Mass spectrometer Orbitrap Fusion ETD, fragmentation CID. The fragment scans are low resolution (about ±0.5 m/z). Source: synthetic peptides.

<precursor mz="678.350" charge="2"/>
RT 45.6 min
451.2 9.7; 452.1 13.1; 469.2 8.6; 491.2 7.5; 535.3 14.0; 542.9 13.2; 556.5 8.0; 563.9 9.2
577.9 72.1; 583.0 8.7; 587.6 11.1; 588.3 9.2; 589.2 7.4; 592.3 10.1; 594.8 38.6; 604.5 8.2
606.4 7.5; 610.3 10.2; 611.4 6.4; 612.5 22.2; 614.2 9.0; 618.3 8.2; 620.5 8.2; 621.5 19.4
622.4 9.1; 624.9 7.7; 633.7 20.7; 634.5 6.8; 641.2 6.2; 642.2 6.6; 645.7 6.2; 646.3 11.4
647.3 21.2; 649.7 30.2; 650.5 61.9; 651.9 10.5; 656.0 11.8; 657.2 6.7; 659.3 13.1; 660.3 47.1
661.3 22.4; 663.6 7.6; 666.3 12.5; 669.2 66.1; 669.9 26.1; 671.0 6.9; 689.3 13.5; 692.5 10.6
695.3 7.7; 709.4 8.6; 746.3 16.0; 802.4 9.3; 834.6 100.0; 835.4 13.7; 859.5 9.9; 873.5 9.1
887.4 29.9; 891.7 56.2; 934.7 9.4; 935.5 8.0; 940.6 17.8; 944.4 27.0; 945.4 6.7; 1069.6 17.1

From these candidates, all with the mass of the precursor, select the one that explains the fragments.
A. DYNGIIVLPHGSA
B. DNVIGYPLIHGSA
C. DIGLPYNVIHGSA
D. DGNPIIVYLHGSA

(D)

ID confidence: 0.99
Fragment matches: 469.2 = a5; 535.3 = y10++; 592.3 = b6-H2O or y11++; 610.3 = b6; 647.3 = y6; 669.2 = parent-H2O++; 709.4 = b7; 746.3 = y7; 859.5 = y8; 1069.6 = y10